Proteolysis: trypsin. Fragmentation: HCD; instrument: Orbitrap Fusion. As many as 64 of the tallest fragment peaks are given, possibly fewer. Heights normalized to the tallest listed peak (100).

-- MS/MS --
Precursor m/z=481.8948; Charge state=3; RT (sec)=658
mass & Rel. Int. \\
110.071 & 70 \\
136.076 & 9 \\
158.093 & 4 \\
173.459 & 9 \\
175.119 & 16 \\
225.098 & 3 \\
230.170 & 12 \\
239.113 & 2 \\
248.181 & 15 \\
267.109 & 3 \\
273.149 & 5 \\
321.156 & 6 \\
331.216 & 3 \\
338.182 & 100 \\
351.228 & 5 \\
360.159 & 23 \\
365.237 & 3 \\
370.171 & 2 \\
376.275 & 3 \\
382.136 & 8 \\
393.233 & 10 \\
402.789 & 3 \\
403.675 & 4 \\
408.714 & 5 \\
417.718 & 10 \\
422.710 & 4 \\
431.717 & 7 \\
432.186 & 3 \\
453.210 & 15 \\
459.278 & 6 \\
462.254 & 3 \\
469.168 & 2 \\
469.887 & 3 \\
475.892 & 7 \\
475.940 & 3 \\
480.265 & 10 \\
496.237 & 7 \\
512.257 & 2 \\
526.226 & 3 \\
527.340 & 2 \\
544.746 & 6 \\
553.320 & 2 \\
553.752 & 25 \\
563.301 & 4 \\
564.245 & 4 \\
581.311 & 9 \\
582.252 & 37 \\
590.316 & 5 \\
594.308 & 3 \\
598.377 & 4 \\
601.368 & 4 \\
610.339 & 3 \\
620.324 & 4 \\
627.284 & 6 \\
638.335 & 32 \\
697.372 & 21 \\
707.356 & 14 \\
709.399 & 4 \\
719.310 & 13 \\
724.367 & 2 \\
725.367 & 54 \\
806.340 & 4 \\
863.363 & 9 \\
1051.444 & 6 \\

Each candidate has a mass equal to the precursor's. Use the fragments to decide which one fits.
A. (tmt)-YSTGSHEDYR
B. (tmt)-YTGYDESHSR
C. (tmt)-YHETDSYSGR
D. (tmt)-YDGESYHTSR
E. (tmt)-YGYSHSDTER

Choice A ((tmt)-YSTGSHEDYR).

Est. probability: 99%
Fragment matches: 338.182 (y2) | 110.071 (imm H) | 725.367 (b5) | 582.252 (y4) | 638.335 (b4) | 553.752 (b8(2+)) | 360.159 (y5(2+)) | 697.372 (a5) | 175.119 (y1) | 453.210 (y3) | 707.356 (b5-H2O) | 719.310 (y5) | 230.170 (cleaved tag) | 480.265 (b2) | 393.233 (b1) | 581.311 (b3) | 863.363 (y7) | 136.076 (imm Y) | 382.136 (HED internal) | 431.717 (b6(2+)) | 475.892 (parent-H2O(3+)) | 496.237 (b7(2+)) | 1051.444 (y9) | 321.156 (y2-NH3) | 544.746 (b8-H2O(2+)) | 403.675 (y6(2+)) | 806.340 (y6) | 422.710 (b6-H2O(2+)) | 564.245 (y4-H2O) | 620.324 (b4-H2O) | 563.301 (b3-H2O) | 158.093 (y1-NH3) | 526.226 (y9(2+)) | 225.098 (SH internal) | 365.237 (a1) | 432.186 (y7(2+)) | 610.339 (a4) | 462.254 (b2-H2O) | 267.109 (HE internal) | 553.320 (a3) | 239.113 (HE-CO internal) | 469.168 (SHED internal)